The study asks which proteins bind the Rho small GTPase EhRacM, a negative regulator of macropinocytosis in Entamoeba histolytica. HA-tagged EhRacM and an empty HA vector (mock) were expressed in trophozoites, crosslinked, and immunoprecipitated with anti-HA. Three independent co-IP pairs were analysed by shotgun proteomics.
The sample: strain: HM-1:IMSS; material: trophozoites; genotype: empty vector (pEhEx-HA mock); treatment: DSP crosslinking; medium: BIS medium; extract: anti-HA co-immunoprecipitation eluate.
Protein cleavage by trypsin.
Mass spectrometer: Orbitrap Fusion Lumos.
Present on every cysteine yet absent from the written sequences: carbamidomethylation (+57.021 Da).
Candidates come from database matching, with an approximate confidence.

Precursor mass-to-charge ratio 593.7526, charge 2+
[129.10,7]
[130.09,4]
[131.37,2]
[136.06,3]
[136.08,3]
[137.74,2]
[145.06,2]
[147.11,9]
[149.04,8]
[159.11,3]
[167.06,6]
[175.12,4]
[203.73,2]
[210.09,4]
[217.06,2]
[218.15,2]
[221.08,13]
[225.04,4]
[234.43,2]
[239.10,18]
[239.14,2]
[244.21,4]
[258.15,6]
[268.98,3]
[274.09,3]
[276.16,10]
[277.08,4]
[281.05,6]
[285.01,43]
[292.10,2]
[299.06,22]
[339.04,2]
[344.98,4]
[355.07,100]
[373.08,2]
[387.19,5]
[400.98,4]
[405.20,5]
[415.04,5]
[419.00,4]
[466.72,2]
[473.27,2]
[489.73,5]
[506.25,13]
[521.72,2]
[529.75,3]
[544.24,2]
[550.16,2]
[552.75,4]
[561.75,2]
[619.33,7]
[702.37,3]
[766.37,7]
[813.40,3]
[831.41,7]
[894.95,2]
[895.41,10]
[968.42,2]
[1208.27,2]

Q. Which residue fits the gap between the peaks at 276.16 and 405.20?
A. Between the peaks lies a gap of 129.04, matching glutamate (E), for which the residue mass is 129.04.

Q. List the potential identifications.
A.
1. GSM[+15.9949]EM[+15.9949]ITEEK	confident

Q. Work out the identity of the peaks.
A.
* 129.10 = y1-H2O
* 130.09 = y1-NH3
* 145.06 = b2
* 147.11 = y1
* 258.15 = y2-H2O
* 274.09 = b3-H2O
* 276.16 = y2
* 292.10 = b3
* 387.19 = y3-H2O
* 405.20 = y3
* 489.73 = y8-CH4SO(2+)
* 506.25 = y4
* 521.72 = y8(2+)
* 550.16 = b5-H2O
* 561.75 = precursor-CH4SO(2+)
* 619.33 = y5
* 702.37 = y6-CH4SO
* 766.37 = y6
* 831.41 = y7-CH4SO
* 895.41 = y7

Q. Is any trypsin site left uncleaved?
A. No missed cleavages.

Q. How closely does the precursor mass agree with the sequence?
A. Taking 593.7519 as the calculated m/z, the error equals +1.1 ppm.